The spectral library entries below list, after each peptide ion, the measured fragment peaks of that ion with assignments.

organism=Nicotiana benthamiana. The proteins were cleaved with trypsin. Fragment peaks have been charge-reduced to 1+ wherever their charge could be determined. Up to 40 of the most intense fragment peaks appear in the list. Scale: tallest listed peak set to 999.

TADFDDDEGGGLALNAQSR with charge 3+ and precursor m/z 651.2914
102.055 19 E immonium
120.081 20 F immonium
129.102 35
130.086 18
136.076 23
145.097 57 a2
147.113 44
155.081 28 b2-H2O
157.133 29
173.092 59 b2
175.119 31 y1
185.128 18
260.197 19
268.165 27
288.119 21 b3
390.209 23 y3
445.182 32
454.302 22
461.246 46 y4
463.194 25
551.354 38
558.261 17 y5-NH3
573.358 24
574.295 33
575.289 192 y5
688.372 153 y6
701.417 46
721.362 85
742.385 17 y7-NH3
750.311 34
759.410 178 y7
814.503 68
847.364 34
968.576 21
1033.504 17
1043.554 17 y11
1062.363 45 b11-H2O
1080.373 70 b11
1236.662 42
1301.672 999
How sure: confident, 99%

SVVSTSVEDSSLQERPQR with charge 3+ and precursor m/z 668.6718
157.133 340
159.113 374 a2
175.119 41 y1
185.128 100
187.107 324 b2
286.176 58 b3
399.260 42
731.324 63
910.476 58
1100.579 165 y9
1193.584 82
1215.605 77 y10
1257.585 128
1333.645 59
1336.771 231
1344.647 183 y11
1397.644 143
1443.717 173 y12
1462.664 95
1526.683 96
1530.748 329 y13
1577.713 62
1590.679 66
1613.788 32 y14-H2O
1627.757 58
1631.796 353 y14
1641.710 141
1674.738 38
1682.808 129
1691.755 257
1700.818 65 y15-H2O
1705.705 76
1715.699 31
1718.828 999 y15
1738.729 74
1755.755 395
1781.878 39
1799.880 52 y16-H2O
1817.896 810 y16
1819.750 153
How sure: confident, 99%